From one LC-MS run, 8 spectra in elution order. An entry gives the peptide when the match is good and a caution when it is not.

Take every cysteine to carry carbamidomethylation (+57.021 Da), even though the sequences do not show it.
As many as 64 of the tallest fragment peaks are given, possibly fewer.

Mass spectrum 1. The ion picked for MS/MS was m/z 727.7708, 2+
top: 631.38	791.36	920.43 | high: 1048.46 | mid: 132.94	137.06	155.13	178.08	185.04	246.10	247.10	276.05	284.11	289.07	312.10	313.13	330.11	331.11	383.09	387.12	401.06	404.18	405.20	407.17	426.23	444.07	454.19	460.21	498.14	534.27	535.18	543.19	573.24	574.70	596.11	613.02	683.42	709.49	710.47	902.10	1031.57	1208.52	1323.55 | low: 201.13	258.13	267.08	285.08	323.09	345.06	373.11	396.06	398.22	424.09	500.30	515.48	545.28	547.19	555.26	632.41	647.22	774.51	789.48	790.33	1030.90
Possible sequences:
1. MDCQECPEGYR[+10.0083] - 99%
Annotation:
y7 920.43
y5 631.38
y6 791.36
y8 1048.46
y3 405.20
y10 1323.55
b3 407.17
y9 1208.52
y1 185.04
b4 535.18
y4 534.27
b2 247.10
y5 iso1 632.41
b5-17 647.22

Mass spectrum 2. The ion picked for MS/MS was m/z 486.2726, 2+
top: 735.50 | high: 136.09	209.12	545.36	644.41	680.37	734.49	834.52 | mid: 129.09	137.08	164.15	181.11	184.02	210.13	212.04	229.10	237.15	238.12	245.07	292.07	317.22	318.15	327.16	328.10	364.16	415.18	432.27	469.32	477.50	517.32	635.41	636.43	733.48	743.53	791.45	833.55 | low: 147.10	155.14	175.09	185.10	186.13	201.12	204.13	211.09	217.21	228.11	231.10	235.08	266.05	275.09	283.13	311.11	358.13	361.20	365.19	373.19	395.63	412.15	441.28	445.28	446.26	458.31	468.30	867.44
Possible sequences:
1. NNVVINYK[+8.0142] - 99%
Annotation:
Y immonium 136.09
y5 644.41
y4 545.36
b2 229.10
y3 432.27
y6 743.53
y2 318.15
b3 328.10
b6-18 636.43
b2-17 212.04
precursor-18^2+ 477.50
y3-17 415.18
b3-17 311.11
a2 201.12
y1 155.14

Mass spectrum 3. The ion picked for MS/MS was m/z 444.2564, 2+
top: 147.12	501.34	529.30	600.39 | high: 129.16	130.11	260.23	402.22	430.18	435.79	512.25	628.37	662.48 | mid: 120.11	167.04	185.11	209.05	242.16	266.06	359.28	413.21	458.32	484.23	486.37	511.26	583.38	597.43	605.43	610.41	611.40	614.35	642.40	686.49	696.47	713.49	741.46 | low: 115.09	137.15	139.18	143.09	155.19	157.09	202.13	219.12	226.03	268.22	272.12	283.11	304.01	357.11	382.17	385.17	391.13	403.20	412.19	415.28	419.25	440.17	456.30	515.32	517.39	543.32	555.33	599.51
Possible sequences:
1. SNSLAFIK[+8.0142] - 75%
Annotation:
b4 402.22
F immonium 120.11
y6 686.49
y4 486.37
b2-17 185.11
y1 155.19
b3-17 272.12
b4-17 385.17
y1-18 137.15
b5-17 456.30
y3 415.28
y5 599.51
b2 202.13
y2 268.22
b4 iso1 403.20

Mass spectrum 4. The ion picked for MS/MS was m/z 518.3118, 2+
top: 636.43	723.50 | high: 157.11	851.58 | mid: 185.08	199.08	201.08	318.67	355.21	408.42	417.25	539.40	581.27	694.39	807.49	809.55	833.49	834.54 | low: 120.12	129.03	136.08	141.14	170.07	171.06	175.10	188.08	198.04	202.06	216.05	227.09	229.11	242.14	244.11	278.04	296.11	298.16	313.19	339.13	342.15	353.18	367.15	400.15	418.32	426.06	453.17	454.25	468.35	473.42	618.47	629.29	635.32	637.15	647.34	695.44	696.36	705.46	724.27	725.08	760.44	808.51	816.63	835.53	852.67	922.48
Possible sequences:
1. ALQSPALGLR[+10.0083] - 99%
Annotation:
y6 636.43
y7 723.50
y8 851.58
a2 157.11
y8-18^2+ 417.25
y1 or b2 185.08
y6^2+ 318.67
y3 355.21
b9-17 834.54
b9-18 or y8-18 833.49
y5 539.40
b3 313.19
y4 468.35
y7-18 705.46
b4 400.15
y6-18 618.47
y8 iso1 852.67
b3-17 296.11
y2 298.16
b9-17 iso1 835.53

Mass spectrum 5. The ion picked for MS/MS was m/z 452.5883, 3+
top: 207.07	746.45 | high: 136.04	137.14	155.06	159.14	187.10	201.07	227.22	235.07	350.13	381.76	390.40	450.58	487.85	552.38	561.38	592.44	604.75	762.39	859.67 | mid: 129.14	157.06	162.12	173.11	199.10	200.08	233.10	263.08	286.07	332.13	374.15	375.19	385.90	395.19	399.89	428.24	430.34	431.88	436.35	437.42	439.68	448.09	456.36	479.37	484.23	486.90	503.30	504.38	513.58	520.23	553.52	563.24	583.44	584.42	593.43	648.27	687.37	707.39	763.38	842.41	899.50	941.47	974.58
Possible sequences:
1. FSFDLGK[+8.0142]GEVIK[+8.0142] - 99%
Annotation:
a2 207.07
y7 746.45
y1-18 137.14
y11^2+ 604.75
y10^2+ 561.38
b2 235.07
y9^2+ 487.85
y1 155.06
b11-18^2+ 592.44
y8 859.67
y8^2+ 430.34
y9 974.58

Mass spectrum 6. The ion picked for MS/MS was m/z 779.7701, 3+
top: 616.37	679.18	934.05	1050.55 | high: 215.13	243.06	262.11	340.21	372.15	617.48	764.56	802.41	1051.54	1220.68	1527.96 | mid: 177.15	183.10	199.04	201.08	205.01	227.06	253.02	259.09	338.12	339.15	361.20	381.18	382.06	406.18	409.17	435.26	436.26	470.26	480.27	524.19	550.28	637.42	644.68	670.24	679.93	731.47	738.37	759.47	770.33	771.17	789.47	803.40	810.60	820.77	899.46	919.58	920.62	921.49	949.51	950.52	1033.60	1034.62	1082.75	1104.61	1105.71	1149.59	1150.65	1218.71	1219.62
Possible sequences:
1. IEEVPELPLVVEDK[+8.0142]VEGYK[+8.0142]K[+8.0142] - 35%
Annotation:
y16^2+ 934.05
b3 372.15
a2 215.13
y13 1527.96
b2 243.06
y13^2+ 764.56
y10 or b11 1218.71
b5-18 550.28

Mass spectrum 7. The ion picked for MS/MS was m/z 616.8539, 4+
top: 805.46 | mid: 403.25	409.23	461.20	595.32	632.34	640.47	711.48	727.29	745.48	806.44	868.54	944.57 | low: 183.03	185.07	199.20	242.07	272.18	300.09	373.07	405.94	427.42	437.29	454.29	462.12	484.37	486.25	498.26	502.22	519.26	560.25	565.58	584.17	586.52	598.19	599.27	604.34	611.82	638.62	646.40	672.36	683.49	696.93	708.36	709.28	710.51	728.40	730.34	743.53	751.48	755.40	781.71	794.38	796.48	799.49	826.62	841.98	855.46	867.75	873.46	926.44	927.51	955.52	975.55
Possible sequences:
1. TGIIVTTSEAVLLQLVADK[+8.0142]DHPK[+8.0142] - 70%
Annotation:
a8 745.48
y5 or y11^2+ 640.47
b5 484.37
b3 272.18
y12^2+ 696.93
b10-18 955.52
y4-18 486.25

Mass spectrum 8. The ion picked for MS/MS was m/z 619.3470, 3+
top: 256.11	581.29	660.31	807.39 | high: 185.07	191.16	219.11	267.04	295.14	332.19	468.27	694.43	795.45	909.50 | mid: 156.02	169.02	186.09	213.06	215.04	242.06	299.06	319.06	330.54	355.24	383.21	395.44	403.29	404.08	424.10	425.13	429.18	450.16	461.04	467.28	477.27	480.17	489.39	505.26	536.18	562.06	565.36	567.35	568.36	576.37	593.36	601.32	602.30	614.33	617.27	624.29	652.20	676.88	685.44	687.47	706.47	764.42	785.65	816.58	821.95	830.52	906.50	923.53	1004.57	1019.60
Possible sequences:
1. FFLQGIQLNTILPDAR[+10.0083] - 99%
Annotation:
y5 581.29
y2 256.11
y4 468.27
a2 267.04
b2 295.14
y7 795.45
y1 185.07
y6 694.43
y8 909.50
b5 593.36
b6 706.47
a5 565.36

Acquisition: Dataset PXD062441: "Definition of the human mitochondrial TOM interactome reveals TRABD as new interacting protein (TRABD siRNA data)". Sample from Homo sapiens. The sample: strain: HEK293 Flp-In T-REx; material: whole cell lysate; medium: SILAC DMEM high glucose with 10% dialyzed FBS; time: 72 h after siRNA transfection; silac mix: TRABD siRNA versus non-targeting siRNA. Proteins were digested with trypsin. Fragment spectra were generated by HCD and measured on Orbitrap Ascend. Fragments were measured at unit resolution, so match them within 0.5 m/z.